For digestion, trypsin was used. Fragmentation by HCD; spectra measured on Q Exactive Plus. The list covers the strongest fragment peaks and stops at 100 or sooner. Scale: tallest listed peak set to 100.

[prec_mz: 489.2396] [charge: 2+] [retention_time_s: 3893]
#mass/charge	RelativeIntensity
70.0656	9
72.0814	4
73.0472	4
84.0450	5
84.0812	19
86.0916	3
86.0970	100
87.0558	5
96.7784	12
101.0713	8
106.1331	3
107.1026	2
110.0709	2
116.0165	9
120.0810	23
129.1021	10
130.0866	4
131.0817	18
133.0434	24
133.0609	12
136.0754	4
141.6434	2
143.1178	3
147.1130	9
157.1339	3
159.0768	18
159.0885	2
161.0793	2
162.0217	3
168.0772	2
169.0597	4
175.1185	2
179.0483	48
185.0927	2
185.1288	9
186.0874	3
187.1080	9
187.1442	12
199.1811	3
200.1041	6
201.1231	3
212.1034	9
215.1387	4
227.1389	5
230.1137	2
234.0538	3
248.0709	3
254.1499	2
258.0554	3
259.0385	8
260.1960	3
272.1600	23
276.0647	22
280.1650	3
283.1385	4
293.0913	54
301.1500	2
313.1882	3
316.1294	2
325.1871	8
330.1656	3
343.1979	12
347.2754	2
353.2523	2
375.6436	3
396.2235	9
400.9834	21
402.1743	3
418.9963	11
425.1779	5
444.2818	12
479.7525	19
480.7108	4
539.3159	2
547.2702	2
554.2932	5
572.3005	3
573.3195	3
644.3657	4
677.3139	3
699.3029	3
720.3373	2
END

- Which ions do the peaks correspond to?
  y1 +C[+57.0215] at 179.0483 | y2 +N at 293.0913 | b2 +SA at 159.0768 | b3 +L at 272.1600 | b4 +A at 343.1979 | b6 +QT at 572.3005 | y2-NH3 at 276.0647 | b3-H2O at 254.1499 | b4-H2O at 325.1871 | b6-H2O at 554.2932 | a2 at 131.0817 | internal AL-CO at 157.1339 | internal AL at 185.1288 | internal TI-CO at 187.1442 | internal AQ at 200.1041 | internal QT-H2O at 212.1034 | internal TI at 215.1387 | internal QT at 230.1137 | internal AQT-H2O at 283.1385 | internal AQT at 301.1500 | internal LAQ at 313.1882 | immonium Q-NH3 at 84.0450 | immonium L/I at 86.0970 | immonium N at 87.0558 | immonium Q at 101.0713 | immonium C(cam) at 133.0434

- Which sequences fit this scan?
  SALAQTINC[+57.0215] (prob. 0.99)

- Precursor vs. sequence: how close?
  -0.1 ppm, based on a calculated m/z of 489.2397.